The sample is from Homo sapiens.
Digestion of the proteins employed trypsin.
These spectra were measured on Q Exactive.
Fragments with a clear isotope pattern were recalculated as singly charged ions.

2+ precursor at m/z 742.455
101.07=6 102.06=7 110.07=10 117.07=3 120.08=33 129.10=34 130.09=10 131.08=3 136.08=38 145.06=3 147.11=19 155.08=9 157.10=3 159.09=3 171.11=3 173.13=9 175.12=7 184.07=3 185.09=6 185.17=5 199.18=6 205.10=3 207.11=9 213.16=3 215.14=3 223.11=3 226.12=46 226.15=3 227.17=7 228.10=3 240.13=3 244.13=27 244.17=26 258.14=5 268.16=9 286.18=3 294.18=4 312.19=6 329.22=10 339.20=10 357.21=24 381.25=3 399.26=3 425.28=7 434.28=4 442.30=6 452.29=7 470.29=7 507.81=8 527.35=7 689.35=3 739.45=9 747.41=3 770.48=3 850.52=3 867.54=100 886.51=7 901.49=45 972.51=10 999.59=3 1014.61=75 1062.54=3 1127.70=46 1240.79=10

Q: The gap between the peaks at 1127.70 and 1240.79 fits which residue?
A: Observed difference: 113.09. Matching residue: leucine or isoleucine (L/I). Residue mass: 113.08.

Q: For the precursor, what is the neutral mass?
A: 1482.895 Da. Working: subtract the proton mass 1.00728 from the m/z, then multiply by 2.

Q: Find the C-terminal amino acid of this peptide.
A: Lysine, K.

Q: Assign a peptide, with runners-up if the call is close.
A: {"GSVLLFPSRPGLLK": "confident"}

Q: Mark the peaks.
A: y(8) at 867.54 | y(9) at 1014.61 | y(10) at 1127.70 | b(3)-H2O at 226.12 | y(1)-H2O at 129.10 | Imm-F at 120.08 | b(3) at 244.13 | b(4) at 357.21 | y(1) at 147.11 | y(1)-NH3 at 130.09 | y(11) at 1240.79 | a(4) at 329.22 | b(4)-H2O at 339.20 | internal PG at 155.08 | internal PGL at 268.16 | y(9)^2 at 507.81 | y(5) at 527.35 | b(5)-H2O at 452.29 | internal LL at 227.17 | b(5) at 470.29 | internal LL-CO at 199.18 | a(5) at 442.30 | internal PS at 185.09 | internal VL-CO at 185.17 | internal GL at 171.11 | internal VL at 213.16 | b(2) at 145.06 | internal PGLL at 381.25 | y(7) at 770.48 | a(2) at 117.07 | y(8)-NH3 at 850.52 | internal PS-CO at 157.10

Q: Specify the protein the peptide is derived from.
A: tRNA (34-2'-O)-methyltransferase regulator WDR6 (WDR6, Q9NNW5), residues 513 to 526.

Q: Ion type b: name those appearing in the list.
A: b2, b3, b4 and b5.

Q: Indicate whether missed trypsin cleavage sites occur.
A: None present.